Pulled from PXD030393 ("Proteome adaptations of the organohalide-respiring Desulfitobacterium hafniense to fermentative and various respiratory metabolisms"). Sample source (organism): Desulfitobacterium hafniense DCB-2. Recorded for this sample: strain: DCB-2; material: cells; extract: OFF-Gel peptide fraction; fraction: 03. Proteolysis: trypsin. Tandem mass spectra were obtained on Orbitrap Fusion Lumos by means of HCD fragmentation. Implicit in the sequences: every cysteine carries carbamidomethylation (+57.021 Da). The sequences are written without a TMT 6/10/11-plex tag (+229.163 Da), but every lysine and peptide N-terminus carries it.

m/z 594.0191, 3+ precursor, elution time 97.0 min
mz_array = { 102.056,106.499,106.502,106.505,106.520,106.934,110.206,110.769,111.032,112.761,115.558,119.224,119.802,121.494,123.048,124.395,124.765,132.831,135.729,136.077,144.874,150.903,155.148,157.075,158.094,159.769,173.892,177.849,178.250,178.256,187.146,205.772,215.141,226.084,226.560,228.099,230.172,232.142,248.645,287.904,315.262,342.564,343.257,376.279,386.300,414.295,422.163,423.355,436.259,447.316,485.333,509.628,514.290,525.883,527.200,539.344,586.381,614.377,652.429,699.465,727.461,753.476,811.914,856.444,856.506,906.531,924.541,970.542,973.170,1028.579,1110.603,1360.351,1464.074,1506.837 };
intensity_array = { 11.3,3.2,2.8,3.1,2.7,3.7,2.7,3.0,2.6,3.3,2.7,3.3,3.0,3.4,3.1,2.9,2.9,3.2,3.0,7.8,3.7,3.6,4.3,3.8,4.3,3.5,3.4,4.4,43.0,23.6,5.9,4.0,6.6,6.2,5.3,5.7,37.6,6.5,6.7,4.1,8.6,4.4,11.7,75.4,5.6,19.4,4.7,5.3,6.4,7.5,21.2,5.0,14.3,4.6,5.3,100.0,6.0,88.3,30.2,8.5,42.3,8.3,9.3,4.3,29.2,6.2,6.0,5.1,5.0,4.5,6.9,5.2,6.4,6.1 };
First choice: LAAELENGTLYK - 99%
Mods: only the fixed ones; Theoretical neutral mass: 1779.0184 Da; Share of listed intensity explained: 65%; Cleavages seen: 11 of 11; Observed mass: 1779.035 Da; Stretches of unproven order: none
Interpreted peaks:
y1 376.28
y2 539.34
y3 652.43
y4 753.48
y6 924.54
b1 343.26
b2 414.30
b3 485.33
b4 614.38
b5 727.46
b6 856.51
b7 970.54
y6-H2O 906.53
b9-H2O 1110.60
a1 315.26
a2 386.30
a4 586.38
a5 699.47
int TL-CO 187.15
int TL 215.14
imm(E) 102.06
imm(Y) 136.08
tag ion 230.17